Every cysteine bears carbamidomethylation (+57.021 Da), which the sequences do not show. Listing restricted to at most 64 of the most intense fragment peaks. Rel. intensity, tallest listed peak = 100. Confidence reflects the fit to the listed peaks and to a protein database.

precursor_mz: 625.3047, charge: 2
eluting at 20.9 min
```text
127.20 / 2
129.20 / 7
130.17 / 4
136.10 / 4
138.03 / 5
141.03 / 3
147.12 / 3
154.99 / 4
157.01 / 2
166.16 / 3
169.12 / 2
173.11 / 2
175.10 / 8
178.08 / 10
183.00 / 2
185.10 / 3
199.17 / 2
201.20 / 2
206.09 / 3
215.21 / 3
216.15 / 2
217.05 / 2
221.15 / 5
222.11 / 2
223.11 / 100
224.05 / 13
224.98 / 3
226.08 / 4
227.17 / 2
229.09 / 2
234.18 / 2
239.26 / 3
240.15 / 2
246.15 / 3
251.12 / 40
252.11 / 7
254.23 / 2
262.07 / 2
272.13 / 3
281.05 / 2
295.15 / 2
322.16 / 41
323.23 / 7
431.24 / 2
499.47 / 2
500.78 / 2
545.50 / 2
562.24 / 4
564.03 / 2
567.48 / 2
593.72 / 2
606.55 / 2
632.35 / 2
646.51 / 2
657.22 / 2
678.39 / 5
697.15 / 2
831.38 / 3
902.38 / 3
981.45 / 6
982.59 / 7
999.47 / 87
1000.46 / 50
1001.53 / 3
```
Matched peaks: 223.11 a2 | 999.47 y9 | 1000.46 y9 iso1 | 322.16 y2 | 251.12 b2 | 175.10 y1 | 981.45 y9-H2O | 136.10 immonium Y | 831.38 y7 | 902.38 y8 | 657.22 y5 | 632.35 b7-H2O
Sequences that fit:
  HIPASSGYN[Deamidated]FR [high]
Modified residues: deamidation on N9 | Calculated mass: 1248.5887 Da | Precursor mass error: +4.9 ppm | Bond coverage: 6 of 10 | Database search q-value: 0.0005 | Order not shown by the fragments: H1-I2, G7-N9

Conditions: Species sampled: Sus scrofa domesticus. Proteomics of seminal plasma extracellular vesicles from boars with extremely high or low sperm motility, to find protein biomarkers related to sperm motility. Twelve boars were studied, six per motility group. Experimental condition: strain: Yorkshire; material: seminal plasma extracellular vesicles; extract: ultracentrifugation-isolated vesicles, urea lysis, FASP trypsin digest. The enzyme used for digestion was trypsin. Fragmentation was carried out by HCD, with Orbitrap Fusion as the instrument. Low-resolution MS/MS; allow 0.5 m/z on fragment masses.